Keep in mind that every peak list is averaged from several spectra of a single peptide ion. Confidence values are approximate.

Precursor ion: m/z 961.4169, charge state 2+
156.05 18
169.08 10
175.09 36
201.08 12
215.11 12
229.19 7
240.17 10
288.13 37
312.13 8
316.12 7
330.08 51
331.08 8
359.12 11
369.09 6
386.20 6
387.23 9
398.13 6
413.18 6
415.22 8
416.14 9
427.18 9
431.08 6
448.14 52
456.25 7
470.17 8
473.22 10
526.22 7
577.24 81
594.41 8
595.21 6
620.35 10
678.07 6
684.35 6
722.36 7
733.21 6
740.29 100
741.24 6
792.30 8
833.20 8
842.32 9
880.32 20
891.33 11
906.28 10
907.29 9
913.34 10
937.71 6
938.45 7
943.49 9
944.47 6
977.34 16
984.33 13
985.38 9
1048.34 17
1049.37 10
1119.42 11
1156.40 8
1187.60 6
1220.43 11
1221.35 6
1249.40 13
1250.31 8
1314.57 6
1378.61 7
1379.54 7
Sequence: VDDLTGTTAAANNM[+15.9949]M[+15.9949]DIH
P(correct): 99%
PTMs: oxidation on M14 and oxidation on M15; Molecular formula: C76H124N22O32S2; Monoisotopic mass: 1920.8193 Da; Stretches of unproven order: V1-D2, G6-T7, N13-I17
What each peak is:
156.05 y1
215.11 b2
312.13 b3-H2O
330.08 b3
415.22 a4
526.22 b5-H2O
684.35 b7-H2O
740.29 y14^2
792.30 y6
906.28 y7
977.34 y8
1048.34 y9
1049.37 y9 isotope
1119.42 y10
1220.43 y11
1221.35 y11 isotope
1378.61 y13

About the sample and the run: The sample was prepared from Zea mays. The spectra were recorded with HCD fragmentation. The fragment scans are low resolution (about ±0.5 m/z).